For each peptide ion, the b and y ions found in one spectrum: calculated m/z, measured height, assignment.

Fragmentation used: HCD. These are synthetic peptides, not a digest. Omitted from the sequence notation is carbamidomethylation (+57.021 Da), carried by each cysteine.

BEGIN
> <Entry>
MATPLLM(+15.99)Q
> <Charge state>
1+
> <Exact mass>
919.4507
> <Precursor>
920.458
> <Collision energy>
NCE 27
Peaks
(147.076 0.01) [y1] (203.085 0.01) [b2] (294.112 0.13) [y2] (304.133 0.02) [b3] (407.196 0.17) [y3]
(514.269 0.12) [b5] (520.280 0.01) [y4] (617.333 1.00) [y5] (627.353 0.16) [b6] (718.380 0.15) [y6]
(774.389 0.12) [b7]
END

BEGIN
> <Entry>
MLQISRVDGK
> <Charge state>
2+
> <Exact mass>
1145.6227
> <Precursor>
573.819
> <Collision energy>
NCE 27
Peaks
(147.113 0.02) [y1] (204.134 0.24) [y2] (245.132 0.10) [b2] (319.161 0.02) [y3] (373.190 0.13) [b3]
(418.230 0.01) [y4] (451.756 0.20) [y8²⁺] (486.274 0.02) [b4] (508.298 0.13) [y9²⁺] (574.331 1.00) [y5]
(661.363 0.15) [y6] (729.408 0.02) [b6] (774.447 0.20) [y7] (828.476 0.02) [b7] (902.505 0.27) [y8]
(943.503 0.26) [b8] (1000.524 0.03) [b9] (1015.589 0.04) [y9]
END

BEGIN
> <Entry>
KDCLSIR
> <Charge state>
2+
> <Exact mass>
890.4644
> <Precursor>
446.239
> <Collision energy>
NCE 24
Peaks
(175.119 0.12) [y1] (244.129 0.32) [b2] (288.203 0.02) [y2] (324.679 0.02) [y5²⁺] (375.235 0.11) [y3]
(404.160 0.02) [b3] (488.319 0.12) [y4] (517.244 0.02) [b4] (604.276 0.01) [b5] (648.350 0.41) [y5]
(717.360 0.03) [b6] (763.377 1.00) [y6]
END

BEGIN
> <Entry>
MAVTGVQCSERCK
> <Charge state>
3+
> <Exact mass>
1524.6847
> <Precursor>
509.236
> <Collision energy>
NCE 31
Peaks
(147.113 0.05) [y1] (203.085 0.39) [b2] (302.153 0.06) [b3] (307.143 0.03) [y2] (463.245 0.05) [y3]
(484.208 0.09) [y7²⁺] (533.742 0.05) [y8²⁺] (562.253 0.31) [y9²⁺] (592.287 0.02) [y4] (612.777 1.00) [y10²⁺]
(662.311 0.71) [y11²⁺] (679.319 0.09) [y5] (697.829 0.57) [y12²⁺] (839.350 0.18) [y6] (847.380 0.02) [b8]
(967.408 0.19) [y7] (1066.477 0.02) [y8] (1123.498 0.06) [y9] (1224.546 0.04) [y10]
END

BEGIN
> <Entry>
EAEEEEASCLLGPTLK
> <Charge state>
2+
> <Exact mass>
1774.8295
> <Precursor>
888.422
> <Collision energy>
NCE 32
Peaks
(147.113 0.08) [y1] (201.087 0.29) [b2] (260.197 0.10) [y2] (330.130 0.24) [b3] (361.245 0.02) [y3]
(458.297 0.38) [y4] (459.172 0.12) [b4] (515.319 1.00) [y5] (588.215 0.09) [b5] (628.403 0.31) [y6]
(717.257 0.05) [b6] (741.487 0.15) [y7] (788.294 0.04) [b7] (875.326 0.01) [b8] (901.518 0.22) [y8]
(988.550 0.50) [y9] (1035.357 0.01) [b9] (1059.587 0.46) [y10] (1148.441 0.02) [b10] (1188.629 0.31) [y11]
(1317.672 0.24) [y12] (1446.714 0.14) [y13] (1575.757 0.03) [y14]
END

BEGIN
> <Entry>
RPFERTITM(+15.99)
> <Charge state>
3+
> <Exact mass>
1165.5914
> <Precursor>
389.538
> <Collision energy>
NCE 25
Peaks
(166.053 1.00) [y1] (254.161 0.05) [b2] (267.101 0.09) [y2] (343.690 0.04) [b5²⁺] (394.214 0.20) [b6²⁺]
(401.230 0.03) [b3] (450.756 0.36) [b7²⁺] (501.280 0.60) [b8²⁺] (530.272 0.02) [b4]
END

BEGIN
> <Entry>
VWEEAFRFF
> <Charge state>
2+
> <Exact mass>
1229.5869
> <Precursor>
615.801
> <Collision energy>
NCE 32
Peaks
(166.086 0.20) [y1] (286.155 0.26) [b2] (313.155 0.11) [y2] (616.324 0.23) [y4] (687.361 0.19) [y5]
(816.404 0.39) [y6] (945.446 1.00) [y7] (1131.526 0.08) [y8]
END